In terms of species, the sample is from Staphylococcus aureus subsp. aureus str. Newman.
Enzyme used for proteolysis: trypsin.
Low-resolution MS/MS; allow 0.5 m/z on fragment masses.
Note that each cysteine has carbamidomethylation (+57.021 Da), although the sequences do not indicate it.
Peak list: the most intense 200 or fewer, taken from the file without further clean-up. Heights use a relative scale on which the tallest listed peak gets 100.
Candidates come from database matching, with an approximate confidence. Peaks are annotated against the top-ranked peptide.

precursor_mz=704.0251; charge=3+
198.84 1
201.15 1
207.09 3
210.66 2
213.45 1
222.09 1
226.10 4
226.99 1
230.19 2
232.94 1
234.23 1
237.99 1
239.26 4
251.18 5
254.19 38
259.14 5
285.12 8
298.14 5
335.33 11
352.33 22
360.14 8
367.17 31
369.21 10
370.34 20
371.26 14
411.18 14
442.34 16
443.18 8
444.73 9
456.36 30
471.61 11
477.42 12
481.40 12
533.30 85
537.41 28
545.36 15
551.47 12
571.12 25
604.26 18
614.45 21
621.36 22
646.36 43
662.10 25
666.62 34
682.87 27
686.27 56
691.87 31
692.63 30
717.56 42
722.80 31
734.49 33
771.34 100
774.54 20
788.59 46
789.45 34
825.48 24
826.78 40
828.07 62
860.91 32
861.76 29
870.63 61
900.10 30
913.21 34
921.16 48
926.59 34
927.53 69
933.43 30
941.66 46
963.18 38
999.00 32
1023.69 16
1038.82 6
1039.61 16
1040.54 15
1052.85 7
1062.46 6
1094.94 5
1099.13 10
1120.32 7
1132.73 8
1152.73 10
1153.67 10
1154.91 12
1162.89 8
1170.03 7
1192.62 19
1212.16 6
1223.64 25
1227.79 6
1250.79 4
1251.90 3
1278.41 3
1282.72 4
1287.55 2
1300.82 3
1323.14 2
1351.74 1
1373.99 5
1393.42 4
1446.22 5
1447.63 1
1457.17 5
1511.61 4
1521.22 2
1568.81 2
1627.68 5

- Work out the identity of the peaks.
  m/z 533.30: y4
m/z 870.63: y16^2
m/z 788.59: y7
m/z 646.36: y5
m/z 717.56: y6
m/z 826.78: y15^2
m/z 662.10: b13^2
m/z 1223.64: b12
m/z 352.33: y3-18
m/z 370.34: y3
m/z 444.73: y8^2
m/z 1250.79: y11
m/z 239.26: y2-17
m/z 1251.90: y11+i
m/z 230.19: a3
m/z 1351.74: y12

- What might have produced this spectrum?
  ADALSMIGTAYEVAALYNTK(+8.01)
Confidence: high

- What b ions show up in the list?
  b12 and b13.

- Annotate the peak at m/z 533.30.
  The annotation at m/z 533.30 is y4, which stands for the last 4 residues (YNTK), charge 1+.

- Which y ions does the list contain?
  y3, y4, y5, y6, y7, y8, y11, y12, y15 and y16.